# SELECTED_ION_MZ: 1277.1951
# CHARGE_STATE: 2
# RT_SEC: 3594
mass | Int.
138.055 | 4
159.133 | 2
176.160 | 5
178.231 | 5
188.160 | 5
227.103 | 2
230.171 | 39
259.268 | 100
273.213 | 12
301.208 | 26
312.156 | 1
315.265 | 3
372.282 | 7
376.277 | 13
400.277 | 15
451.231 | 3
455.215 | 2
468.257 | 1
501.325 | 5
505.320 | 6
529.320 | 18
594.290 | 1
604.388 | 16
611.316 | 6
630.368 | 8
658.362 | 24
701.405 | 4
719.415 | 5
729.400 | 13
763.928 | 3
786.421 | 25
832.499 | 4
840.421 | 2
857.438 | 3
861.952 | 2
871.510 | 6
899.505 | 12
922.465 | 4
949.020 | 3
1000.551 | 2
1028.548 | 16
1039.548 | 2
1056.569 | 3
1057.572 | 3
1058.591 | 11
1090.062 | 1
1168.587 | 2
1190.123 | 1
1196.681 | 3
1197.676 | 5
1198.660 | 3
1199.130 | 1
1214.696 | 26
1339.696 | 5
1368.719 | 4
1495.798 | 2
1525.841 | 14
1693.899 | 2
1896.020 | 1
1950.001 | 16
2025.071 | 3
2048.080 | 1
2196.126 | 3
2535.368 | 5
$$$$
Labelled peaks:
227.103,internal-EP
230.171,tag ion
273.213,a1
301.208,b1
312.156,internal-PVD
372.282,a2
376.277,y1
400.277,b2
455.215,internal-PEID
468.257,internal-PVDR
501.325,a3
505.320,y2
529.320,b3
604.388,y3
630.368,a4
658.362,b4
701.405,y4-18
719.415,y4
729.400,b5
786.421,b6
832.499,y5
871.510,a7
899.505,b7
1000.551,a8
1028.548,b8
1058.591,y7
1196.681,y8-18
1197.676,y8-17
1214.696,y8
1339.696,b11
1495.798,b12
1525.841,y11
1896.020,y15
1950.001,b16
2025.071,y16
Peptide matches:
#1 [+229.1629]-AVEEAGIEPVDRPEIDVEK[+229.1629] (99%)
Bonds covered: 15 of 18 | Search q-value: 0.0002 | Protein match: Trigger factor (tig, P80698) | Position in protein: 79-97 | Observed mass: 2552.376 Da

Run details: The origin of the sample is Bacillus subtilis PY79. Enzyme used for proteolysis: trypsin. Spectra from Orbitrap Fusion.